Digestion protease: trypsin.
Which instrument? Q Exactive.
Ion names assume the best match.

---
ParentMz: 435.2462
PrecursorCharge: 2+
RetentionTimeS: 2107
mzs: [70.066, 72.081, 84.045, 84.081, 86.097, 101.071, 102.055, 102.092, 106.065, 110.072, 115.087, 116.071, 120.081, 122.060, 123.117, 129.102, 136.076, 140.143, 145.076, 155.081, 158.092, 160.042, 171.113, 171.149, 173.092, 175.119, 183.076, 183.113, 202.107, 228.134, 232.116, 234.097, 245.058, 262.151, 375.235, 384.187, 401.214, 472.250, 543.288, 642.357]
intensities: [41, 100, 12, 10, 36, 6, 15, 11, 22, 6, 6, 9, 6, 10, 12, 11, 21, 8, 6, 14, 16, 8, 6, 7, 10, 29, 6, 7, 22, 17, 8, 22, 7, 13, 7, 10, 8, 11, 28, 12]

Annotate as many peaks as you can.
m/z 175.119: y1 +R
m/z 401.214: y3 +PE
m/z 472.250: y4 +A
m/z 543.288: y5 +A
m/z 642.357: y6 +V
m/z 228.134: b3 +AGV
m/z 158.092: y1-NH3
m/z 384.187: y3-NH3
m/z 101.071: a2
m/z 171.113: VA internal
m/z 70.066: Imm-P
m/z 72.081: Imm-V
m/z 84.045: Imm-E-H2O
m/z 102.055: Imm-E

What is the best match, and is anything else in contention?
1. AGVVAAPER [99%]

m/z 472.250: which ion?
The m/z 472.250 peak is y4, meaning the last 4 residues (APER), charge 1+.

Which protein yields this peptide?
Histidine kinase/HSP90-like ATPase domain-containing protein (MSMEI_5969, I7GA44), residues 13 to 21.